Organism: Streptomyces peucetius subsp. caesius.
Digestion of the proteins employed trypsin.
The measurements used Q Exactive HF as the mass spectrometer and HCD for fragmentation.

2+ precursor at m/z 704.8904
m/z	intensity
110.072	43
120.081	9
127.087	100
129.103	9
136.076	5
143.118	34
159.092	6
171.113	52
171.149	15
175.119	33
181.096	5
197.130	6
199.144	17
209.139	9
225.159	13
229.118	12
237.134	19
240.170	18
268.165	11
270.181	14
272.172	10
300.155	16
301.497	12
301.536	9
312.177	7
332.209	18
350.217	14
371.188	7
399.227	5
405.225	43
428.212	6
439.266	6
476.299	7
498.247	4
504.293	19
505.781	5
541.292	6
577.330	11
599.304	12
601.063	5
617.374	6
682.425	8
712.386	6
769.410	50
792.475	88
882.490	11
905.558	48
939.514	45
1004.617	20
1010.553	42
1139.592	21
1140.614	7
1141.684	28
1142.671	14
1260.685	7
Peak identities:
m/z 175.119: y1
m/z 312.177: y2
m/z 599.304: y4
m/z 712.386: y5
m/z 769.410: y6
m/z 882.490: y7
m/z 939.514: y8
m/z 1010.553: y9
m/z 505.781: y9(2+)
m/z 1139.592: y10
m/z 171.113: b2
m/z 270.181: b3
m/z 399.227: b4
m/z 143.118: a2
m/z 229.118: internal VE
m/z 300.155: internal AVE
m/z 110.072: imm H
m/z 159.092: imm W
Hits:
* VAVEAGIGLTWHR, confident, 99%
Monoisotopic mass: 1407.7623 Da; Share of listed intensity explained: 39%; Source protein: Transketolase (tkt, A0ABY6I696); Taxon: Streptomyces peucetius; Precursor neutral mass: 1407.766 Da